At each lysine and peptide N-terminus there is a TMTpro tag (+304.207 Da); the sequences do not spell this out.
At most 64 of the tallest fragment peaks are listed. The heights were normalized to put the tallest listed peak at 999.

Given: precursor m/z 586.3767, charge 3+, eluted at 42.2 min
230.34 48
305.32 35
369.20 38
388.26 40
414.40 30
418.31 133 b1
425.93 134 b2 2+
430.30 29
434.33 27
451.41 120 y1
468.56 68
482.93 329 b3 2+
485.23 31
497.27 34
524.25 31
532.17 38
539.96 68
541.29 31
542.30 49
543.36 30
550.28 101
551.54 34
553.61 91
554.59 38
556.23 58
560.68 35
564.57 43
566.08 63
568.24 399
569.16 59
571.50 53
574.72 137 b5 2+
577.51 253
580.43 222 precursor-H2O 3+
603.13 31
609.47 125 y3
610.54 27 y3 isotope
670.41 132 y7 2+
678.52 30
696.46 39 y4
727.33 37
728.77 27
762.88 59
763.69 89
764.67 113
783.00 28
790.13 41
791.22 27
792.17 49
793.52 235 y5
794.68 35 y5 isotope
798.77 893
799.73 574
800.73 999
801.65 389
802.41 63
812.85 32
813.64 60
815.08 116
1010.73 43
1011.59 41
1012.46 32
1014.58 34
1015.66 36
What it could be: {"LKNPSGTK": "99%"}
Modified residues: only the fixed ones
Intensity explained: 23%
Backbone bonds with an ion: 6 of 7
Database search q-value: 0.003
Precursor neutral mass: 1756.108 Da
Residues whose order the peaks leave open: G6-T7

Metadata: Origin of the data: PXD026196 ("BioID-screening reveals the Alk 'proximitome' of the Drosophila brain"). The sample derives from Drosophila melanogaster. The sample: material: larval brain; extract: streptavidin pull-down of biotinylated proteins. Proteins were proteolysed with trypsin. Note that the data were acquired on Orbitrap Fusion Lumos with CID fragmentation. Fragment tolerance: 0.5 m/z.